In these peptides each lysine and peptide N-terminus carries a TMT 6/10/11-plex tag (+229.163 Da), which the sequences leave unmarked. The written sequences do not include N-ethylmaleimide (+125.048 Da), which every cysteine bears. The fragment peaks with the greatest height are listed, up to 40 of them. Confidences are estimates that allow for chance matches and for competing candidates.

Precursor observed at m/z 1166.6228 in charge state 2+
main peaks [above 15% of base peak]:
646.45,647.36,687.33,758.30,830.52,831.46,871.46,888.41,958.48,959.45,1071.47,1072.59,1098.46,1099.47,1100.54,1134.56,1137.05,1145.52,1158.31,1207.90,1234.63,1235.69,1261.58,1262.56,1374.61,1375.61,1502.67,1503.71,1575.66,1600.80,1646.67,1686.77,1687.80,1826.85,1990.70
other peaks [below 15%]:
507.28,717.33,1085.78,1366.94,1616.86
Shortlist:
#1 IGMDALQIYPISQANANQR: 90%
Mods: only the fixed ones
Calculated monoisotopic mass: 2331.2208 Da
Intensity explained: 51%
Bond coverage: 7 of 18
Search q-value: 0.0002
Measured neutral mass: 2331.231 Da
Order not shown by the fragments: I1-D4, P10-I11, S12-R19
Peak labels: 646.45: b4, 647.36: b4 iso1, 717.33: b5, 830.52: b6, 831.46: b6 iso1, 871.46: y8-NH3, 888.41: y8, 958.48: b7, 959.45: b7 iso1, 1071.47: b8, 1098.46: y10, 1099.47: y10 iso1, 1234.63: b9, 1261.58: y11, 1374.61: y12, 1502.67: y13, 1686.77: y15, 1826.85: b15-H2O

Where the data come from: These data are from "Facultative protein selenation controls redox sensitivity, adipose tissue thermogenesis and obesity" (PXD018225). organism=Mus musculus. Peptides were produced with trypsin as the protease. Spectra from LTQ Orbitrap Velos, fragmentation method CID. Fragments were measured at unit resolution, so match them within 0.5 m/z.